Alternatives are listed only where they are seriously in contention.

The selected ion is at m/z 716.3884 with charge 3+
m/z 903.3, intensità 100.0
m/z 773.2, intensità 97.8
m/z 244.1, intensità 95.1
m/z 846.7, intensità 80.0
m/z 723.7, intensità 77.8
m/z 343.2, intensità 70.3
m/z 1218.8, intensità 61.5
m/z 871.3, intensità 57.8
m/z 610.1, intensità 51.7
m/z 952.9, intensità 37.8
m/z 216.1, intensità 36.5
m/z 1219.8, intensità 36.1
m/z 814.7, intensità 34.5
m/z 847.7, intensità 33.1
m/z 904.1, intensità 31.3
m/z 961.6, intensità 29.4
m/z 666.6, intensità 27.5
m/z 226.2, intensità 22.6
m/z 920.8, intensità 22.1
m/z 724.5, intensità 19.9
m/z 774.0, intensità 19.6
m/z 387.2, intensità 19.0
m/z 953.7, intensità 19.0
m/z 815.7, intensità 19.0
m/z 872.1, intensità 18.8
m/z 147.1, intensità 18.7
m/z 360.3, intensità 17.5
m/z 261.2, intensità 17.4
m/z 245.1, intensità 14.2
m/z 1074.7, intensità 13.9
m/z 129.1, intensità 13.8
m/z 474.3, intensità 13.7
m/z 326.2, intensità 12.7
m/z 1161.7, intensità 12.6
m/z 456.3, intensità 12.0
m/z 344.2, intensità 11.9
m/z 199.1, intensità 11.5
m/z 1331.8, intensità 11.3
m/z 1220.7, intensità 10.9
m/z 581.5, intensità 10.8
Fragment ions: [(147.1, "y1+"), (961.6, "y10+"), (1074.7, "y11+"), (1161.7, "y12+"), (581.5, "y12++"), (1218.8, "y13+"), (610.1, "y13++"), (1331.8, "y14+"), (666.6, "y14++"), (723.7, "y15++"), (773.2, "y16++"), (846.7, "y17++"), (903.3, "y18++"), (952.9, "y19++"), (244.1, "b2+"), (343.2, "b3+"), (456.3, "b4+"), (129.1, "y1-H2O+"), (226.2, "b2-H2O+"), (326.2, "b3-NH3+"), (216.1, "a2+"), (387.2, "y4-NH3+ or y8++"), (1219.8, "y13+ 13C")]
Suggested sequence: NEVLM(ox)VNIGSLSTGGRVSAVK [0.99]
Molecular formula: C90H159N27O31S
Calculated mass: 2146.1416 Da
Error: +0.8 ppm
Matched intensity: 72%
Bonds covered: 11 of 20
Measured neutral mass: 2146.143 Da
Order not shown by the fragments: N1-E2, S12-V20

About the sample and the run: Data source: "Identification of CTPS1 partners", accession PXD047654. Material from Homo sapiens was analysed. Experimental condition: strain: HEK293T; material: cells; extract: GFP-Trap immunoprecipitate, on-bead tryptic digest. The protease here was trypsin. Instrument: Orbitrap Fusion (fragmentation by HCD). Low-resolution MS/MS; allow 0.5 m/z on fragment masses.